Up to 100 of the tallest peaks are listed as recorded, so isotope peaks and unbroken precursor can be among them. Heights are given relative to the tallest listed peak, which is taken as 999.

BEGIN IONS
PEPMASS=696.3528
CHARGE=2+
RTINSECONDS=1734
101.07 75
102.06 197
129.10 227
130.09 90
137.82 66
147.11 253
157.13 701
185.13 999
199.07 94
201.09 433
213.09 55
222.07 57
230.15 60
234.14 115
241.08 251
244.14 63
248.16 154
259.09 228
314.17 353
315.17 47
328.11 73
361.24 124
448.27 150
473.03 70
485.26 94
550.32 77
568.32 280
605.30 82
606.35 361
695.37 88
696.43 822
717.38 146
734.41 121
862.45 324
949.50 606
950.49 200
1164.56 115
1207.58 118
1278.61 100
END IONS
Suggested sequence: LAEESGAQGTSITK (0.99)
Monoisotopic mass: 1390.6940 Da
Error: -2.1 ppm
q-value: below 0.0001
Protein: Methyl-accepting transducer domain-containing protein (HMPREF9195_01972, A0AA87NPC6)
Location: 538-551
Observed mass: 1390.691 Da
Order taken from the database: G6-A7, G9-T10
Peak annotations: imm Q (101.07), imm E (102.06), y1-H2O+ (129.10), y1-NH3+ (130.09), y1+ (147.11), a2+ (157.13), b2+ (185.13), internal AE (201.09), y2-H2O+ (230.15), internal EE-H2O (241.08), y2+ (248.16), internal EE (259.09), b3+ (314.17), b3+ iso1 (315.17), y3+ (361.24), y4+ (448.27), y6+ (606.35), y7-NH3+ (717.38), y7+ (734.41), y9+ (862.45), y10+ (949.50), y12+ (1207.58), y13+ (1278.61)

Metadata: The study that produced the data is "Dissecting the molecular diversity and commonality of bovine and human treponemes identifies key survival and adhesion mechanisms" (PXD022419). Recorded for this sample: material: cell pellet. Cleaved with trypsin. The instrument used was Q Exactive.